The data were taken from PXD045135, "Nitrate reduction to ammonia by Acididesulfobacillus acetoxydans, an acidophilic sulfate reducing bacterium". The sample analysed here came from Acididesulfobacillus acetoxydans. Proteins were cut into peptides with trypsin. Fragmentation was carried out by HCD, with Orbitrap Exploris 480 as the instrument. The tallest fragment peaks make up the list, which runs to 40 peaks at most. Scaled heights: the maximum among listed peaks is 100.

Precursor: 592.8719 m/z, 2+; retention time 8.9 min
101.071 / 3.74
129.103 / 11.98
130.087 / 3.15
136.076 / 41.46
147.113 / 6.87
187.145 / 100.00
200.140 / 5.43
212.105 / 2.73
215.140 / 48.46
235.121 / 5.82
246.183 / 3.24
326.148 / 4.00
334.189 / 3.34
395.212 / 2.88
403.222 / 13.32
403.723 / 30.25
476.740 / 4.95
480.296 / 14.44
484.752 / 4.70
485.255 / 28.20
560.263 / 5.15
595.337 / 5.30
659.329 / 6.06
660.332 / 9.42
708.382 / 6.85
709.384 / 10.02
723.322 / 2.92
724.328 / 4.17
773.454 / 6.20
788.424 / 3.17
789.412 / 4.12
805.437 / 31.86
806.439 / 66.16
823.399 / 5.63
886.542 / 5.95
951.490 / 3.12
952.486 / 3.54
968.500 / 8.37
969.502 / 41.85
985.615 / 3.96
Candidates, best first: {"AKVLGIKDVNK": "90%"}
Modifications: none
Molecular formula: C53H97N15O15
Theoretical neutral mass: 1183.7289 Da
Mass error: +0.3 ppm
Intensity explained: 8%
Backbone bonds with an ion: 4 of 10
Protein: Fructose-1,6-bisphosphatase (DEACI_0376, A0A8S0W6D3)
Residues: 243-253
Taxon: Acididesulfobacillus acetoxydans
Precursor neutral mass: 1183.729 Da
Annotated peaks: 147.113 y1+, 773.454 y7+, 886.542 y8+, 985.615 y9+, 200.140 b2+, 129.103 y1-H2O+, 130.087 y1-NH3+
Likely interfering peptide: TIYPNNPHVK, charge 2, m/z 591.82; its peaks: 215.140 b2+, 246.183 y2+, 480.296 y4+, 708.382 y6+, 805.437 y7+, 968.500 y8+